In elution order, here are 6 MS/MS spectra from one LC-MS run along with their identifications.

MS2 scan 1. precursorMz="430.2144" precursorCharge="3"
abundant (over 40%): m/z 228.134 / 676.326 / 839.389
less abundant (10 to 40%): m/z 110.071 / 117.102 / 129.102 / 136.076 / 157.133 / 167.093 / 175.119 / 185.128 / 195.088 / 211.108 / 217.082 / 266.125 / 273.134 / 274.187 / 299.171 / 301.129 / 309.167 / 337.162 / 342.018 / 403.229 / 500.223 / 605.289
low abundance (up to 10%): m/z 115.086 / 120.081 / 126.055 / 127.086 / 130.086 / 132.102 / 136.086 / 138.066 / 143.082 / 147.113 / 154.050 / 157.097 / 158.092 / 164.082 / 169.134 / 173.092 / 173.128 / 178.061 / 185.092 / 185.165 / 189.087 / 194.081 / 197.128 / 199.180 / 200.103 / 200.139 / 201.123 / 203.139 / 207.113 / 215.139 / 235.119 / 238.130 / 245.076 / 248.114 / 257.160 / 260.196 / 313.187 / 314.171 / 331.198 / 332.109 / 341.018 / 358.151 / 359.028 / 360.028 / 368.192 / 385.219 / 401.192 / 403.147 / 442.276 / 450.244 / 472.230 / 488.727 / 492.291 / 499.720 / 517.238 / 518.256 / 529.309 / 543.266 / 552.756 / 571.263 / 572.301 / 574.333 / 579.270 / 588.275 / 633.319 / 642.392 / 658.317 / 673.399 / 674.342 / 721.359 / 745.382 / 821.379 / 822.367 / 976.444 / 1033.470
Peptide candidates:
* LAAGHYASDEVR (99%)
Modified residues: none
Chemical formula: C55H85N17O19
Monoisotopic mass: 1287.6208 Da
Error: +0.5 ppm
Share of listed intensity explained: 63%
Backbone bonds with an ion: 11 of 11
Identified fragments: {"Imm-H": 110.07, "internal AA-CO": 115.09, "Imm-Y": 136.08, "internal AA": 143.08, "a2": 157.13, "y1-NH3": 158.09, "internal GH-CO": 167.09, "y1": 175.12, "b2": 185.13, "internal GH": 195.09, "internal AAG": 200.10, "internal DE-CO": 217.08, "internal DE": 245.08, "y2-NH3": 257.16, "internal AGH": 266.13, "internal HY-CO": 273.13, "y2": 274.19, "internal HY": 301.13, "b4": 313.19, "internal SDE": 332.11, "internal AAGH": 337.16, "internal GHY": 358.15, "y3-H2O": 385.22, "internal ASDE": 403.15, "y3": 403.23, "b5": 450.24, "y8++": 488.73, "y9++": 517.24, "y4": 518.26, "y10++": 552.76, "y11-H2O++": 579.27, "y11++": 588.28, "y5": 605.29, "y6-H2O": 658.32, "y6": 676.33, "y7-H2O": 821.38, "y7-NH3": 822.37, "y7": 839.39, "y8": 976.44, "y9": 1033.47}

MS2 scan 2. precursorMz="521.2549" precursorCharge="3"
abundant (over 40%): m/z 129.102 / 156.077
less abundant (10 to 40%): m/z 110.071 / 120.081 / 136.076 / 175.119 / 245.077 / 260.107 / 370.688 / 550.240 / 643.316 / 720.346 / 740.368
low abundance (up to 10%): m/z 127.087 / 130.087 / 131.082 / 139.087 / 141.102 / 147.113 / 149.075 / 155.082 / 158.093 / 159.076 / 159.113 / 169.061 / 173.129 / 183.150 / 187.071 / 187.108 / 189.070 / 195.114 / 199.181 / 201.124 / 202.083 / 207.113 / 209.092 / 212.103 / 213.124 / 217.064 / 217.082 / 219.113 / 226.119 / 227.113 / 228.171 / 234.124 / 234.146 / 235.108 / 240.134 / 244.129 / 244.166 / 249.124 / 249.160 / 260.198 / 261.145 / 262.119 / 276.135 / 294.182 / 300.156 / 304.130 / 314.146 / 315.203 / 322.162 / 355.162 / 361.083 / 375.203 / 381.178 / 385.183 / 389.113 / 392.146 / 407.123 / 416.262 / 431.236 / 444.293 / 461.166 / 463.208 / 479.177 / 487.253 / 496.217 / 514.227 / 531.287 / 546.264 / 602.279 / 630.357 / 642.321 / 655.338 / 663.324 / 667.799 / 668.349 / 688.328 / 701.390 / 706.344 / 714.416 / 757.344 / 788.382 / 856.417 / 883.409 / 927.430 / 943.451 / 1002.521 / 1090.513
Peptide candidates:
* VKDEFSVDKEASAH (99%)
Modified residues: none
Chemical formula: C67H104N18O25
Monoisotopic mass: 1560.7420 Da
Error: +0.6 ppm
Share of listed intensity explained: 24%
Backbone bonds with an ion: 11 of 13
Identified fragments: {"Imm-H": 110.07, "Imm-F": 120.08, "y1": 156.08, "y2": 227.11, "b2": 228.17, "y3": 314.15, "a3": 315.20, "y4": 385.18, "internal DEF": 392.15, "internal DEFS": 479.18, "y5-H2O": 496.22, "y5": 514.23, "b5-NH3": 602.28, "y6": 642.32, "y12++": 667.80, "b6-H2O": 688.33, "b6": 706.34, "y7": 757.34, "b7-NH3": 788.38, "y8": 856.42, "y9": 943.45, "y10": 1090.51}

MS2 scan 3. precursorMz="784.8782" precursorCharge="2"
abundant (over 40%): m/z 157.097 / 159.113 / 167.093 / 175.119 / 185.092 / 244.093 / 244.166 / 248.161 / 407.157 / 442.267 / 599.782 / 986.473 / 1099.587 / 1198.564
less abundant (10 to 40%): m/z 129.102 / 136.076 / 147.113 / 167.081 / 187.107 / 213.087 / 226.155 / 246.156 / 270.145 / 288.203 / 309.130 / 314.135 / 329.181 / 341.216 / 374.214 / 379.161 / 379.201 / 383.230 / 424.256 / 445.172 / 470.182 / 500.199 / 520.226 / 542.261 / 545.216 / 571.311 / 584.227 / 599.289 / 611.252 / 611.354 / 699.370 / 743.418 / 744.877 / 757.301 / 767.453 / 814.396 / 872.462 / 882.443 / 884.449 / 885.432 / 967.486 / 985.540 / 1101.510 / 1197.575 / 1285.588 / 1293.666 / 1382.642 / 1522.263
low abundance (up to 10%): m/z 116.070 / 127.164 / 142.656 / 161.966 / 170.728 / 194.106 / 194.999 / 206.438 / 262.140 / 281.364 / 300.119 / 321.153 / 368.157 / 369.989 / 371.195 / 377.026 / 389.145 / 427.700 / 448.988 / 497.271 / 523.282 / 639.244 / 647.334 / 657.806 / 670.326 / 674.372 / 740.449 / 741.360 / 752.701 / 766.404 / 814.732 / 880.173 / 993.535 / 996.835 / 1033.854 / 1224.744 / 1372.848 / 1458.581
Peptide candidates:
* SVPSPDTAN[+0.9840]QEPTPK (95%)
Modified residues: deamidation on N9
Chemical formula: C66H105N17O27
Monoisotopic mass: 1567.7366 Da
Error: +3.4 ppm
Share of listed intensity explained: 37%
Backbone bonds with an ion: 13 of 14
Identified fragments: {"y1-H2O": 129.10, "y1": 147.11, "a2": 159.11, "b2": 187.11, "y2-H2O": 226.16, "y2": 244.17, "internal SPD": 300.12, "internal PDT": 314.14, "b4": 371.20, "y4-H2O": 424.26, "y4": 442.27, "internal PDTAN[+0.9840]": 500.20, "y10-H2O++": 542.26, "y5": 571.31, "y11++": 599.78, "y6": 699.37, "y14++": 741.36, "y7": 814.40, "y8": 885.43, "y9": 986.47, "y10": 1101.51, "y11": 1198.56, "y12": 1285.59, "y13": 1382.64}

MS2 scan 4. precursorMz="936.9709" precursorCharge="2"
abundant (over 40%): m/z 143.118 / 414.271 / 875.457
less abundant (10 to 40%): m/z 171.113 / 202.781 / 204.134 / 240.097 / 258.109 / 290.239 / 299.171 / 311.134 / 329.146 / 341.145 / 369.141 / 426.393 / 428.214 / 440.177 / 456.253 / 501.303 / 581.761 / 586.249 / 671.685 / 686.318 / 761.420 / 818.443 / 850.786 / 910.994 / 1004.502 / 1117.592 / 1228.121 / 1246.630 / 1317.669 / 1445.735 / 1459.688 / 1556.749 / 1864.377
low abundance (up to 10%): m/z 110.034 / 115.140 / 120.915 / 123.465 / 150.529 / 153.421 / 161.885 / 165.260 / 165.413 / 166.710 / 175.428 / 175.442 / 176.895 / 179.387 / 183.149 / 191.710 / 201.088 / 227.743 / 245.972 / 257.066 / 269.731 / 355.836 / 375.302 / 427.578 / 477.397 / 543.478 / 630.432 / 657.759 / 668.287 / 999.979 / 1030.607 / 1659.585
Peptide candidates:
* AVQEGAAELEGGPYSPLGK (99%)
Modified residues: none
Chemical formula: C82H129N21O29
Monoisotopic mass: 1871.9265 Da
Error: +0.4 ppm
Share of listed intensity explained: 53%
Backbone bonds with an ion: 13 of 18
Identified fragments: {"a2": 143.12, "b2": 171.11, "internal AE": 201.09, "y2": 204.13, "internal QE-H2O": 240.10, "internal QE": 258.11, "b3": 299.17, "internal EGAA": 329.15, "internal EGGP": 341.15, "y4": 414.27, "b4": 428.21, "y5": 501.30, "y7": 761.42, "y8": 818.44, "y9": 875.46, "y10": 1004.50, "y11": 1117.59, "y12": 1246.63, "y13": 1317.67, "y15": 1445.74}

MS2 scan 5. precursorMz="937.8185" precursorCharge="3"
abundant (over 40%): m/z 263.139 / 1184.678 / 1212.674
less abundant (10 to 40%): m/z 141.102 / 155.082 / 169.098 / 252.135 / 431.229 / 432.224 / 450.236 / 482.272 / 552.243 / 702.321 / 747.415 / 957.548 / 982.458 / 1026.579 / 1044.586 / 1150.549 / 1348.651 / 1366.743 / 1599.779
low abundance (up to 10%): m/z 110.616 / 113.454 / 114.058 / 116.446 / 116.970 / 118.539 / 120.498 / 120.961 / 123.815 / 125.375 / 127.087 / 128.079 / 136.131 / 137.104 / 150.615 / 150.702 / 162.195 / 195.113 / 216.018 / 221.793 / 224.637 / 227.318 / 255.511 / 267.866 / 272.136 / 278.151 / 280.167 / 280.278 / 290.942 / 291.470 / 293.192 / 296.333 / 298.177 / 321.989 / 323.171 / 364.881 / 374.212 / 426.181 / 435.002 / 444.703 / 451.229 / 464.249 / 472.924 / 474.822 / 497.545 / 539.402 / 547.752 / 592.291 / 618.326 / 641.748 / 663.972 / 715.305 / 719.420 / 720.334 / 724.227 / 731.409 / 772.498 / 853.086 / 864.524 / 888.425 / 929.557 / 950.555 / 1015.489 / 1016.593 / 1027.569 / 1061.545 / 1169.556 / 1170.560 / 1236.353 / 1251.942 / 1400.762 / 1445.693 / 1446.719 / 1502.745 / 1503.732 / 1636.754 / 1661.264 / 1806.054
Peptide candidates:
* DRPLPPAPLSPAPGPPTPAPESHTPAPF (90%)
Modified residues: none
Chemical formula: C130H195N33O37
Monoisotopic mass: 2810.4392 Da
Error: -2.0 ppm
Share of listed intensity explained: 63%
Backbone bonds with an ion: 12 of 27
Identified fragments: {"internal PG-CO": 127.09, "internal PA-CO": 141.10, "internal PG": 155.08, "internal PA": 169.10, "internal PP": 195.11, "internal PGP": 252.14, "y2": 263.14, "b2": 272.14, "internal PLS-H2O": 280.17, "internal PLS": 298.18, "internal PAPG": 323.17, "b7++": 374.21, "y4": 431.23, "internal PGPPT": 450.24, "internal PPTPA": 464.25, "b4": 482.27, "internal PESHT": 552.24, "a7": 719.42, "b7": 747.42, "a9": 929.56, "b9": 957.55, "y9": 982.46, "a10": 1016.59, "b10-H2O": 1026.58, "b10-NH3": 1027.57, "b10": 1044.59, "y11": 1150.55, "a12": 1184.68, "b12": 1212.67, "y13": 1348.65, "b14": 1366.74, "y14": 1445.69, "y16": 1599.78}

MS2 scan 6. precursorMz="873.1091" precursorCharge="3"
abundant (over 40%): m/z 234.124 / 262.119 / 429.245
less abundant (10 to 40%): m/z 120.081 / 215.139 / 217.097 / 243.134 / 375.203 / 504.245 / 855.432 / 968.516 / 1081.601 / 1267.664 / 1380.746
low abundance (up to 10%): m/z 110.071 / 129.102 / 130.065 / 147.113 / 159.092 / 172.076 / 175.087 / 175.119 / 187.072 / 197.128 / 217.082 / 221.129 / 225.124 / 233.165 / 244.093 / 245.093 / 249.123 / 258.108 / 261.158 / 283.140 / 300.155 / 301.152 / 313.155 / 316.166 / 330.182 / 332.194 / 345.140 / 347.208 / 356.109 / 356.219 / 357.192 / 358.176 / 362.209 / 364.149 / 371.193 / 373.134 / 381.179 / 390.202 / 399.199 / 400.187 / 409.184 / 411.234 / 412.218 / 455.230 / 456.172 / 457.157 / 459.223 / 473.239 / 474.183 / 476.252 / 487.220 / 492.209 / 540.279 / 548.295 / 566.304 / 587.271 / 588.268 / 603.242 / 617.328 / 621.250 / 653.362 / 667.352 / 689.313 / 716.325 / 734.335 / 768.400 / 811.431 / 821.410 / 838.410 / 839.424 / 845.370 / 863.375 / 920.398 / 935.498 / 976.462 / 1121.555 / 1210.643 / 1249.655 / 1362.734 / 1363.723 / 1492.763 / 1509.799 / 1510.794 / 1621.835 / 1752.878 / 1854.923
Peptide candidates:
* NFIEIFTDQEIGELLSTTHPANK (99%)
Modified residues: none
Chemical formula: C117H181N29O39
Monoisotopic mass: 2616.3071 Da
Error: -0.6 ppm
Share of listed intensity explained: 81%
Backbone bonds with an ion: 19 of 22
Identified fragments: {"Imm-H": 110.07, "Imm-F": 120.08, "y1-H2O": 129.10, "y1": 147.11, "internal GE": 187.07, "internal IE-CO": 215.14, "internal TD": 217.08, "internal FT-CO": 221.13, "internal IE-H2O": 225.12, "a2": 234.12, "internal IE": 243.13, "internal DQ": 244.09, "b2-NH3": 245.09, "internal FT": 249.12, "internal QE": 258.11, "y2": 261.16, "b2": 262.12, "internal PAN": 283.14, "internal EIG": 300.16, "y3": 332.19, "internal TDQ": 345.14, "a3": 347.21, "internal IEI": 356.22, "b3-H2O": 357.19, "b3-NH3": 358.18, "internal IFT": 362.21, "internal FTD": 364.15, "internal QEI": 371.19, "internal DQE": 373.13, "b3": 375.20, "internal FIE": 390.20, "y4-H2O": 411.23, "y4-NH3": 412.22, "y4": 429.25, "internal TDQE": 474.18, "y9-NH3++": 476.25, "b4-NH3": 487.22, "internal FTDQ": 492.21, "b4": 504.25, "y5": 566.30, "b5": 617.33, "y6": 667.35, "y7": 768.40, "y8-NH3": 838.41, "y8": 855.43, "y9": 968.52, "y10": 1081.60, "y11": 1210.64, "y12-H2O": 1249.66, "y12": 1267.66, "y13-H2O": 1362.73, "y13-NH3": 1363.72, "y13": 1380.75, "y14-NH3": 1492.76, "y14": 1509.80, "y14 isotope": 1510.79, "y16": 1752.88}

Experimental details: The biological material was derived from Homo sapiens. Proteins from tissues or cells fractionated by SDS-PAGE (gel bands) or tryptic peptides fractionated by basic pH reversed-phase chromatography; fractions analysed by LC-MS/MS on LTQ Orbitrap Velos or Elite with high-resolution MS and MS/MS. Conditions of this sample: clinical group: histologically normal; time: adult; material: frontal cortex; extract: SDS-PAGE gel protein fractionation; method: gel fractionation, LTQ Orbitrap Elite; fraction: 02. The fragmentation method was HCD.